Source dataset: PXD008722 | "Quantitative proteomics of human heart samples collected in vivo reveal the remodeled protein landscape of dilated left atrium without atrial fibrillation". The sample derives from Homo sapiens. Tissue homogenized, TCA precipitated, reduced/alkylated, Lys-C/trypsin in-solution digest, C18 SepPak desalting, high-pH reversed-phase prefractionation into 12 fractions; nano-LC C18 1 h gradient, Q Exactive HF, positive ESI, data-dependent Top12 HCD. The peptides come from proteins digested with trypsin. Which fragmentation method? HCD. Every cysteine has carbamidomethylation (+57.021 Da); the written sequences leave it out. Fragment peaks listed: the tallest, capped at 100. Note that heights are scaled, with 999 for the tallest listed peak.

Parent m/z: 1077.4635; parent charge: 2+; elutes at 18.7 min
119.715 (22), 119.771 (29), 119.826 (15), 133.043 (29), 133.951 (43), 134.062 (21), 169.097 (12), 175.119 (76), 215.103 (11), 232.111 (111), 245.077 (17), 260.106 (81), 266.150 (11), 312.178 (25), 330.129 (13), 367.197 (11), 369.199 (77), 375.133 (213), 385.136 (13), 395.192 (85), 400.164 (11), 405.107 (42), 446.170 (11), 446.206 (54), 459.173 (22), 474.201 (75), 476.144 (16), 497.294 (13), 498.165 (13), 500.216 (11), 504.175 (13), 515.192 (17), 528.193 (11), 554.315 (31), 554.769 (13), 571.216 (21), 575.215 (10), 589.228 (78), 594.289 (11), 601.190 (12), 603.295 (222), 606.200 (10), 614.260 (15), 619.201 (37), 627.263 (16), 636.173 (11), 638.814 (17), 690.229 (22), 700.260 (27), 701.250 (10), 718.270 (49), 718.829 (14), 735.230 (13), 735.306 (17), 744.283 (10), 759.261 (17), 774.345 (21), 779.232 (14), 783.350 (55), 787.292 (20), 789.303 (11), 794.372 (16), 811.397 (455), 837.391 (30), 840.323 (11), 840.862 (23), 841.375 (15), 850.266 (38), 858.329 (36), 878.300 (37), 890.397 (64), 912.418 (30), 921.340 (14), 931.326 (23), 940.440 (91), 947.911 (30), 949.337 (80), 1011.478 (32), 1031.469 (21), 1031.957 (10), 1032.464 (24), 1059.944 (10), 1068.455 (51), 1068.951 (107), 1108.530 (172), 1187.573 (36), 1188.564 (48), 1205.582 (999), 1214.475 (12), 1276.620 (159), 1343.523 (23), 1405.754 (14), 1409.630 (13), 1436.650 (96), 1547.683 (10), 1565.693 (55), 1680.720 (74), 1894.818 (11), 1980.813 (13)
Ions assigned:
y1	175.119
y2	312.178
y3	369.199
y4	497.294
y5	554.315
y7	811.397
y8	940.440
y9	1011.478
y10	1108.530
y10++	554.769
y11	1205.582
y11++	603.295
y12	1276.620
y12++	638.814
y13	1436.650
y13++	718.829
y14	1565.693
y14++	783.350
y15	1680.720
y15++	840.862
y16++	890.397
y17	1894.818
y17++	947.911
b2	260.106
b3	375.133
b4	474.201
b5	589.228
b6	718.270
b7	878.300
b8	949.337
b11	1214.475
b12	1343.523
y7-NH3	794.372
y11-H2O	1187.573
y11-NH3	1188.564
y11-H2O++	594.289
y14-H2O	1547.683
y14-H2O++	774.345
b5-H2O	571.216
b6-H2O	700.260
b8-H2O	931.326
a1	133.043
a2	232.111
a4	446.206
a8	921.340
precursor-H2O++	1068.455
precursor-NH3++	1068.951
AP internal	169.097
VD internal	215.103
DE internal	245.077
APP internal	266.150
DVD internal	330.129
PPAE internal	395.192
DEC internal	405.107
DVDE internal	459.173
DECA internal	476.144
VDEC internal	504.175
Proposed peptide: CVDVDECAPPAEPCGKGHR 0.99
Modifications: only the fixed ones; Chemical formula: C86H136N28O31S3; Precursor mass error: +1.7 ppm; Intensity explained: 85%; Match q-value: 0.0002; Organism: Homo sapiens; Order not shown by the fragments: C1-V2, P13-C14